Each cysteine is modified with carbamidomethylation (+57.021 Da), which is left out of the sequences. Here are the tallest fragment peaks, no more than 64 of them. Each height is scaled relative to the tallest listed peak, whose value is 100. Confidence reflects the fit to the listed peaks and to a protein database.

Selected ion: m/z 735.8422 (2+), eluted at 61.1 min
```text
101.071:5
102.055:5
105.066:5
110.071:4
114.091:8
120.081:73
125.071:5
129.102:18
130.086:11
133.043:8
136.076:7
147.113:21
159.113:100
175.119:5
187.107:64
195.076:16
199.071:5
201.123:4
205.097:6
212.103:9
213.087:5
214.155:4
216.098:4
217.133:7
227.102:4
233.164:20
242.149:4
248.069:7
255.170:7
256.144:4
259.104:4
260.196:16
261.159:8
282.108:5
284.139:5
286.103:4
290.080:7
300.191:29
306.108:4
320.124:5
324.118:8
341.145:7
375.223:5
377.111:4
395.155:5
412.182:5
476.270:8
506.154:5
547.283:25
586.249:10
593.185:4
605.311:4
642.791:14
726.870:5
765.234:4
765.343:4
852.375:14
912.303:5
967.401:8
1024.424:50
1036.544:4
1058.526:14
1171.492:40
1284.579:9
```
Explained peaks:
159.113 a2
120.081 imm(F)
187.107 b2
1024.424 y9
1171.492 y10
300.191 b3
147.113 y1
233.164 internal IF-CO
129.102 y1-H2O
260.196 y2
642.791 y11^2
852.375 y7
130.086 y1-NH3
586.249 y10^2
1284.579 y11
133.043 imm(C(cam))
476.270 y4
967.401 y8
261.159 internal IF
248.069 internal SC
290.080 internal CE
205.097 internal FG
102.055 imm(E)
375.223 y3
506.154 internal CETD
320.124 internal FGD
765.343 y6
377.111 internal SCE
605.311 y5
Interpretation: SVIFGDSCETDIK - high
Chemical formula: C62H99N15O24S
Theoretical neutral mass: 1469.6708 Da
Mass error: -0.7 ppm
Source protein: Bm4759 (Bm4759, A0A0K0JG16)
Location: 238-250
Neutral mass: 1469.670 Da

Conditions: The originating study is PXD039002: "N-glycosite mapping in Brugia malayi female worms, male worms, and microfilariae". Sample from Brugia malayi. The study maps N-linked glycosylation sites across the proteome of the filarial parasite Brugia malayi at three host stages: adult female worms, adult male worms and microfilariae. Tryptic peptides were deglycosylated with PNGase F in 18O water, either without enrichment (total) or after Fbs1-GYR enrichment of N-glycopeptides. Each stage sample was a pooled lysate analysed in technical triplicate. Sample conditions: material: microfilariae; time: microfilariae; treatment: PNGase F deglycosylation in 18O water; extract: total tryptic peptides (no enrichment). The peptides come from proteins digested with trypsin. Mass spectrometer: Q Exactive. Fragmentation method: HCD.